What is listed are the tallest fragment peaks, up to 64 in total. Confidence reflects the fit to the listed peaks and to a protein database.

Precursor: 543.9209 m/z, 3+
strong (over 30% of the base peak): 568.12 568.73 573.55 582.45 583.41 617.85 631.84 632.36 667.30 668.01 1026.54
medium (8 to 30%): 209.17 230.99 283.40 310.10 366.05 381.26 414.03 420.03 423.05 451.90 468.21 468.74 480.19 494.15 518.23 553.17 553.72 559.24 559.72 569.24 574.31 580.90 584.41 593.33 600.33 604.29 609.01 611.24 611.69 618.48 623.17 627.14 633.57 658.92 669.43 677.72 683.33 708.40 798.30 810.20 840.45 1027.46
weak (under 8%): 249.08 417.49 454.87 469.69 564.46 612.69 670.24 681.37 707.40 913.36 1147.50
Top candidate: LDHQVNFGDHVAMF
Match confidence: very high
Calculated mass: 1628.7406 Da
Bonds covered: 9 of 13
Order taken from the database: L1-D2, F7-D9, M13-F14
Labelled peaks:
- b3, 366.05
- y12(3+), 468.21
- b4, 494.15
- y10(2+), 568.73
- b10(2+), 582.45
- b5, 593.33
- y5, 604.29
- b11(2+), 631.84
- b12(2+), 667.30
- b6, 707.40
- b9, 1026.54
- b9 M+1, 1027.46

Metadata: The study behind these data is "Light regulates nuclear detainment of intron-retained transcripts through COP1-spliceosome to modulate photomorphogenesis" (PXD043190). Species: Arabidopsis thaliana. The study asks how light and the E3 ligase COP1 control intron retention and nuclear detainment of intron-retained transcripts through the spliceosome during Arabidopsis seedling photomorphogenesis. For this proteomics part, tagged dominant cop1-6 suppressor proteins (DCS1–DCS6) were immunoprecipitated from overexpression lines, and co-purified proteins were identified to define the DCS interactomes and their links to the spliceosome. The sample: genotype: DCS6 overexpression (YFP tag); treatment: immunoprecipitation bait DCS6 (YFP tag). Proteolytic enzyme: trypsin. Setup: Orbitrap Fusion, HCD. MS2 resolution: low (0.5 m/z tolerance).